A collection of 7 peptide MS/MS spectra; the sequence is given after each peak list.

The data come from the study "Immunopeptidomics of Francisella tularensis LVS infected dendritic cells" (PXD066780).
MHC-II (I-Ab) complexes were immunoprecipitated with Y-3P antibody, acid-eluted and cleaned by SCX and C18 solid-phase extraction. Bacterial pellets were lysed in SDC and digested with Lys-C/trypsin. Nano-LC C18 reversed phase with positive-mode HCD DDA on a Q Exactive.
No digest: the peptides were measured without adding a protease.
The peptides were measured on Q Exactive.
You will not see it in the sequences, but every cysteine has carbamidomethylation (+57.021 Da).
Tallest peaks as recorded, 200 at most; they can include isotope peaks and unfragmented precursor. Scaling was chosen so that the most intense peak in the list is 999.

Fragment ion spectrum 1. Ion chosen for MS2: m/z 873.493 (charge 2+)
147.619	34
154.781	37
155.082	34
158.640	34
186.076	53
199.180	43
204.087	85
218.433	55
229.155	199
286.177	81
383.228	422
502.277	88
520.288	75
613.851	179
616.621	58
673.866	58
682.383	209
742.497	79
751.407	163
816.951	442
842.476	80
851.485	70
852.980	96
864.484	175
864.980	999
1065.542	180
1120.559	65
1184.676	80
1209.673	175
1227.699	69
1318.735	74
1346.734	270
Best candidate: IIQGLRSGGTSRHPGPL - good
Cleavages seen: 6 of 16
Labelled peaks: 155.082 = int PG, 199.180 = a2, 229.155 = y2, 286.177 = y3, 383.228 = y4, 520.288 = y5, 613.851 = b12^2, 673.866 = b13-17^2, 682.383 = b13^2, 751.407 = y15-18^2, 816.951 = y16^2, 864.980 = precursor-17^2, 1065.542 = y11, 1209.673 = b12-17, 1346.734 = b13-17

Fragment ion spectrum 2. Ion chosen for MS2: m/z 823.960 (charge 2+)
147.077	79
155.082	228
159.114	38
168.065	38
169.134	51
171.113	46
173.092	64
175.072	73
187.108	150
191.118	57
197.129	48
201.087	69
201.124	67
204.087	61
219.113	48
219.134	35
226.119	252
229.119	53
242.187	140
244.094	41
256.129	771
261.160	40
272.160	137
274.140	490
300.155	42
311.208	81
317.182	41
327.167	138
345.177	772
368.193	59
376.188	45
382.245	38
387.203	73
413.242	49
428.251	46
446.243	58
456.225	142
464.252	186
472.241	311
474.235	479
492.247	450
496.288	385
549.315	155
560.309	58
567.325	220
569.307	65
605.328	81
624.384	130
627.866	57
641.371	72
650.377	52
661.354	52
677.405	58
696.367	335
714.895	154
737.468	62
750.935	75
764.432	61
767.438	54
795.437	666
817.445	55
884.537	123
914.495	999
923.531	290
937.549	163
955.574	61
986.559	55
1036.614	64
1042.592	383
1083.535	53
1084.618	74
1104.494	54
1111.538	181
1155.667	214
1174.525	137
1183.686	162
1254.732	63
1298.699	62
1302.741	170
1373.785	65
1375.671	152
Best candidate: SSVAFIKPGVNKAEVT - firm
Cleavages seen: 11 of 15
From protein: SLAM family member 5 (Cd84, Q18PI6)
Labelled peaks: 147.077 = a2, 155.082 = int PG, 159.114 = int SV-28, 171.113 = int VA, 173.092 = int AE-28, 175.072 = b2, 187.108 = int SV, 191.118 = int AF-28, 201.087 = int AE, 201.124 = y2-18, 219.113 = int AF, 219.134 = y2, 229.119 = int EV, 242.187 = int IK, 256.129 = b3-18, 261.160 = int FI, 274.140 = b3, 300.155 = int AEV, 317.182 = a4, 327.167 = b4-18, 345.177 = b4, 368.193 = int PGVN, 382.245 = int KPGV, 428.251 = int KAEV, 464.252 = a5, 474.235 = b5-18, 492.247 = b5, 496.288 = int PGVNK, 567.325 = int PGVNKA, 605.328 = b6, 641.371 = b13-18^2, 650.377 = b13^2, 661.354 = y6, 714.895 = b14^2, 764.432 = b15^2, 817.445 = y8, 914.495 = y9, 986.559 = b10, 1042.592 = y10, 1155.667 = y11, 1302.741 = y12, 1373.785 = y13

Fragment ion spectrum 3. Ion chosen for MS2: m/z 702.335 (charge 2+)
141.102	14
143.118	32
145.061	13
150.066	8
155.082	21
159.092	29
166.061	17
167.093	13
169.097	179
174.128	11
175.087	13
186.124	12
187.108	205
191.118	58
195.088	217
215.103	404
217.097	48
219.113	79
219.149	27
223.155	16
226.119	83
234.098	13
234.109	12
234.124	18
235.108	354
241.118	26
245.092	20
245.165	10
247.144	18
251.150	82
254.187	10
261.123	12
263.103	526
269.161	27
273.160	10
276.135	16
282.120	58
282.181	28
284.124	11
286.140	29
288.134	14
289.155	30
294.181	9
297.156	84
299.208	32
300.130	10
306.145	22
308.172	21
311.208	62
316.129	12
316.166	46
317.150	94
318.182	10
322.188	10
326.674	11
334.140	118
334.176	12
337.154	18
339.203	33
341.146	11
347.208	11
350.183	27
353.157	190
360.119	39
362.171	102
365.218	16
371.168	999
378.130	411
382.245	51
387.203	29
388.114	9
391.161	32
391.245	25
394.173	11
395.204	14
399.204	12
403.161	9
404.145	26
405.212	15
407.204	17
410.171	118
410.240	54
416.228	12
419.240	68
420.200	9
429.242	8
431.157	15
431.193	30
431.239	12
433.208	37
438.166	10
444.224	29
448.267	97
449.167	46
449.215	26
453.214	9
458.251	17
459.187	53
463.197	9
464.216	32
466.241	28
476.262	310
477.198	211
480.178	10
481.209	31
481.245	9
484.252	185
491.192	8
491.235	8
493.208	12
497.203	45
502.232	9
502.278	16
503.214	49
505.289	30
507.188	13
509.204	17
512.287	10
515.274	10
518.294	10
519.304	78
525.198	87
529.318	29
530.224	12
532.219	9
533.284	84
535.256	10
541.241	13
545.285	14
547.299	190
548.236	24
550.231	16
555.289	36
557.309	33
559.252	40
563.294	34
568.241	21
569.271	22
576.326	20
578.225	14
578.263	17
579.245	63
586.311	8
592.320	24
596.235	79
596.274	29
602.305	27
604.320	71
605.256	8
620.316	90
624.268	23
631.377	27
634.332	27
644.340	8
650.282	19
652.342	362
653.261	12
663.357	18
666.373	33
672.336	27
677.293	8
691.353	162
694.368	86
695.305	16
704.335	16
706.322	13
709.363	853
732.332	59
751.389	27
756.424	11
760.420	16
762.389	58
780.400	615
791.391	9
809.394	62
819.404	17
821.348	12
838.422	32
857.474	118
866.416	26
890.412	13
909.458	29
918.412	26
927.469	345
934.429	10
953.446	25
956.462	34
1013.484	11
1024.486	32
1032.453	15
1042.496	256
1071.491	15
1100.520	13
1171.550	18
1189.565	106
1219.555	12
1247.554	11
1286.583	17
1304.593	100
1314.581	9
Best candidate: VDFDFAGPAIHGSA - firm
Cleavages seen: 11 of 13
From protein: Non-selective voltage-gated ion channel VDAC2 (Vdac2, Q60930)
Labelled peaks: 141.102 = int PA-28, 145.061 = int GS, 155.082 = int GP, 167.093 = int HG-28, 169.097 = int PA, 187.108 = a2, 191.118 = int FA-28, 195.088 = int HG, 215.103 = b2, 219.113 = int FA, 223.155 = int IH-28, 226.119 = int AGP, 234.109 = y3, 235.108 = int DF-28, 251.150 = int IH, 263.103 = int DF, 276.135 = int FAG, 282.120 = int HGS, 282.181 = int PAI, 297.156 = int AGPA, 308.172 = int IHG, 322.188 = int AIH, 326.674 = y7^2, 334.140 = int DFA, 334.176 = a3, 339.203 = int GPAI, 353.157 = y4-18, 362.171 = b3, 371.168 = y4, 378.130 = int DFD, 391.161 = int DFAG, 395.204 = int IHGS, 410.171 = int FDF, 419.240 = int PAIH, 459.187 = b4-18, 466.241 = y5-18, 476.262 = int PAIHG, 477.198 = b4, 481.209 = int FDFA, 484.252 = y5, 525.198 = int DFDF, 555.289 = y6, 563.294 = int PAIHGS, 596.274 = a5, 624.268 = b5, 634.332 = y7-18, 652.342 = y7, 677.293 = b6-18, 691.353 = y8-18, 695.305 = b6, 709.363 = y8, 762.389 = y9-18, 780.400 = y9, 909.458 = y10-18, 927.469 = y10, 1024.486 = y11-18, 1042.496 = y11, 1171.550 = y12-18, 1189.565 = y12, 1286.583 = y13-18, 1304.593 = y13

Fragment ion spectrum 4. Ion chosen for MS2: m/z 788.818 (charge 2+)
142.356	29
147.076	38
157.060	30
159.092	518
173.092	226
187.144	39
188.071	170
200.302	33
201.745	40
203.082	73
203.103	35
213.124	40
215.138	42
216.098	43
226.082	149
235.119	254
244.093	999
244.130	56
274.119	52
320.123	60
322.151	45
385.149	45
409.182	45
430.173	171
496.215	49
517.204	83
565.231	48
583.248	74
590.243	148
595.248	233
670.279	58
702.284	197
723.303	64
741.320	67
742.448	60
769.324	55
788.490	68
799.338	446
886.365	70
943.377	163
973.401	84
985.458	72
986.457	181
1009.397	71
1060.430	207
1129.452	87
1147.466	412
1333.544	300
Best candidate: DQWSSSSPHSASDW - firm
Cleavages seen: 9 of 13
From protein: Neurogenic locus notch homolog protein 2 (Notch2, O35516)
Labelled peaks: 159.092 = imm(W), 216.098 = a2, 226.082 = b2-18, 235.119 = int PH, 244.093 = b2, 274.119 = int WS, 320.123 = y2, 322.151 = int SPH, 409.182 = int SSPH, 430.173 = b3, 517.204 = b4, 565.231 = y5, 595.248 = int PHSASD, 702.284 = y6, 799.338 = y7, 886.365 = y8, 973.401 = y9, 1060.430 = y10, 1129.452 = y11-18, 1147.466 = y11, 1333.544 = y12

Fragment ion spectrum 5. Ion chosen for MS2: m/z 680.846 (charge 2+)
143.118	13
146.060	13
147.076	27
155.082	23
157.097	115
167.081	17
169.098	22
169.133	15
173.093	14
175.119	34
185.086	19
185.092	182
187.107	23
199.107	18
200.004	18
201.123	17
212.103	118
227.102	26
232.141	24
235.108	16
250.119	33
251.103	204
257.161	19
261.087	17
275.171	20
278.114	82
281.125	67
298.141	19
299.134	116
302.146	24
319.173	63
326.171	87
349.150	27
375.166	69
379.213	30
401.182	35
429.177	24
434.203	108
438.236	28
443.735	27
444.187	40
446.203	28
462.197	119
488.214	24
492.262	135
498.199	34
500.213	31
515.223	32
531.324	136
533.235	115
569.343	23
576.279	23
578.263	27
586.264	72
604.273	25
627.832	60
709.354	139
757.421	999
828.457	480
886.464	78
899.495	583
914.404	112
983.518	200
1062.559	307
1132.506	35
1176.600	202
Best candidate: SPNYAAPEVISGR - firm
Cleavages seen: 9 of 12
Labelled peaks: 157.097 = a2, 167.081 = b2-18, 169.098 = int AP, 175.119 = y1, 185.092 = b2, 199.107 = int PE-28, 201.123 = int IS, 212.103 = int PN, 227.102 = int PE, 232.141 = y2, 235.108 = int YA, 250.119 = int NY-28, 278.114 = int NY, 281.125 = b3-18, 298.141 = int APE, 299.134 = b3, 302.146 = y3-17, 319.173 = y3, 326.171 = int PEV, 349.150 = int NYA, 375.166 = int PNY, 379.213 = y7^2, 434.203 = a4, 444.187 = b4-18, 446.203 = int PNYA, 462.197 = b4, 515.223 = b5-18, 531.324 = y5, 533.235 = b5, 576.279 = a6, 586.264 = b6-18, 604.273 = b6, 757.421 = y7, 828.457 = y8, 899.495 = y9, 1062.559 = y10, 1176.600 = y11

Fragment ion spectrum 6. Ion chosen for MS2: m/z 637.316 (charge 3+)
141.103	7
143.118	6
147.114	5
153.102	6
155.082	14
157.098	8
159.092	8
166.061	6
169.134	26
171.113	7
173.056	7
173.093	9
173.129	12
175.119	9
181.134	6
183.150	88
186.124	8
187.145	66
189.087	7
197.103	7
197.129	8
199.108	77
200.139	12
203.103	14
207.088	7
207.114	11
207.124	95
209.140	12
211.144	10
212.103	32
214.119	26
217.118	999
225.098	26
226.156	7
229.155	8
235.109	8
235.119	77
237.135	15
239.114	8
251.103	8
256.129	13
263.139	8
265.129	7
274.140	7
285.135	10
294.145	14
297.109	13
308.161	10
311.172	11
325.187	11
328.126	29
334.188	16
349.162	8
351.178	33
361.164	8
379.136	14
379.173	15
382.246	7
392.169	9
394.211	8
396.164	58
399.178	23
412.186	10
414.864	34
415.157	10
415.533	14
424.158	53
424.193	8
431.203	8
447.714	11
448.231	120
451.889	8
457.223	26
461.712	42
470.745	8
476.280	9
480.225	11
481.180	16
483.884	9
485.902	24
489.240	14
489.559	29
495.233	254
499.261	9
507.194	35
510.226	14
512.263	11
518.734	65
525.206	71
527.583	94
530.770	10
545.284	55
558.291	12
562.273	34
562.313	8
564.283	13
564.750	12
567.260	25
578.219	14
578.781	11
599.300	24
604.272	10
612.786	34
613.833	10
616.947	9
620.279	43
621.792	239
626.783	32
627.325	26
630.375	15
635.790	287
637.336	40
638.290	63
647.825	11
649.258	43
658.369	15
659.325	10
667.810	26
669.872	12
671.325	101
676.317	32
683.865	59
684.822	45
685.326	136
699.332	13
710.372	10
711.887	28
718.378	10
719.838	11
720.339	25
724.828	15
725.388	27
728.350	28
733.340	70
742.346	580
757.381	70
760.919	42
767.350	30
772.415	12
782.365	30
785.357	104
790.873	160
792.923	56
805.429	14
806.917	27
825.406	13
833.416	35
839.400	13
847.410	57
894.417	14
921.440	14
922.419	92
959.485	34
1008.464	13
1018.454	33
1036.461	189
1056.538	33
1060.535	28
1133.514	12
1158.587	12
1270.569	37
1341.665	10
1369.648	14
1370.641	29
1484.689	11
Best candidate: DGNHTLFHNPHVNPLPT - firm
Cleavages seen: 12 of 16
Labelled peaks: 173.056 = b2, 183.150 = int PL-28, 186.124 = int VN-28, 199.108 = y2-18, 207.124 = int PH-28, 209.140 = int HV-28, 211.144 = int PL, 212.103 = int NP, 214.119 = int VN, 217.118 = y2, 235.119 = int PH, 237.135 = int HV, 239.114 = int HT, 285.135 = int FH, 311.172 = int VNP, 325.187 = int NPL, 334.188 = int PHV, 349.162 = int HNP, 351.178 = int HVN, 396.164 = a4, 399.178 = int FHN, 424.158 = b4, 448.231 = int NPHV, 461.712 = b8^2, 507.194 = b5-18, 510.226 = b9-17^2, 512.263 = int LFHN, 518.734 = b9^2, 525.206 = b5, 545.284 = int PHVNP, 567.260 = b10^2, 620.279 = b6-18, 626.783 = b11-18^2, 658.369 = int PHVNPL, 676.317 = b12-18^2, 685.326 = b12^2, 733.340 = b13-18^2, 742.346 = b13^2, 767.350 = b7-18, 782.365 = b14-17^2, 785.357 = b7, 790.873 = b14^2, 847.410 = b15^2, 894.417 = a8, 922.419 = b8, 1008.464 = a9, 1018.454 = b9-18, 1036.461 = b9, 1133.514 = b10, 1270.569 = b11, 1369.648 = b12

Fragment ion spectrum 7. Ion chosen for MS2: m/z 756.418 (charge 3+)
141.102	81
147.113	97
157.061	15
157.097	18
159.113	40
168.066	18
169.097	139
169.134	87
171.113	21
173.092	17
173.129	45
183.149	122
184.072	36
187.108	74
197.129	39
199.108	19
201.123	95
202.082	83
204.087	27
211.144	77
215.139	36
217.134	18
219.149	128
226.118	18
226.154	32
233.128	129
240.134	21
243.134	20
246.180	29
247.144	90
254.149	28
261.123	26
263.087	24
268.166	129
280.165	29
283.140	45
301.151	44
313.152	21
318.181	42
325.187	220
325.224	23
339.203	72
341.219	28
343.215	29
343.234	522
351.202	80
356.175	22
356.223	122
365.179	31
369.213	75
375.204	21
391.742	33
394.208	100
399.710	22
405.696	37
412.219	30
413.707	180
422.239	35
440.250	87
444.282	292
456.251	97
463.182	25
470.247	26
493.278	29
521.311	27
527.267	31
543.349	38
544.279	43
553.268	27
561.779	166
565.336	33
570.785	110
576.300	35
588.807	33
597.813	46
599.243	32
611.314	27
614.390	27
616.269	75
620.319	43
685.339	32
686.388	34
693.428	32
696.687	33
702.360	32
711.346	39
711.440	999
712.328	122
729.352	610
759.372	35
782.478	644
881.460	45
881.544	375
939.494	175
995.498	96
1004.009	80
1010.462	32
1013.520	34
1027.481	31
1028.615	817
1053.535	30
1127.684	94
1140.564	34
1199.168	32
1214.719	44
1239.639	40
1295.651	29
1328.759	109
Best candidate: LSDKNGNPLNSVFVAPAVTPVK - firm
Cleavages seen: 16 of 21
From protein: Cyclic GMP-AMP phosphodiesterase SMPDL3A (Smpdl3a, P70158)
Labelled peaks: 141.102 = int AP-28, 147.113 = y1, 159.113 = int SV-28, 169.097 = int AP, 169.134 = int PV-28, 171.113 = int VA, 173.129 = a2, 183.149 = int PL-28, 184.072 = int NS-18, 187.108 = int SV, 197.129 = int PV, 199.108 = int TP, 201.123 = b2, 202.082 = int NS, 211.144 = int PL, 219.149 = int VF-28, 240.134 = int APA, 246.180 = y2, 247.144 = int VF, 268.166 = int VAP, 283.140 = int NSV-18, 301.151 = int NSV, 318.181 = int FVA, 325.187 = int NPL, 325.224 = y3-18, 339.203 = int VAPA, 343.234 = y3, 356.175 = b7-18^2, 356.223 = y7^2, 365.179 = b7^2, 369.213 = int PAVT, 391.742 = y8^2, 412.219 = int PLNS, 413.707 = b8^2, 444.282 = y4, 470.247 = b9^2, 527.267 = b10^2, 543.349 = y5, 561.779 = b11-18^2, 565.336 = int PAVTPV, 570.785 = b11^2, 611.314 = b12-18^2, 614.390 = y6, 620.319 = b12^2, 685.339 = b13-17^2, 693.428 = y7-18, 711.346 = b7-18, 711.440 = y7, 712.328 = b7-17, 729.352 = b7, 782.478 = y8, 881.544 = y9, 939.494 = b9, 1028.615 = y10, 1053.535 = b10, 1127.684 = y11, 1140.564 = b11, 1214.719 = y12, 1239.639 = b12, 1328.759 = y13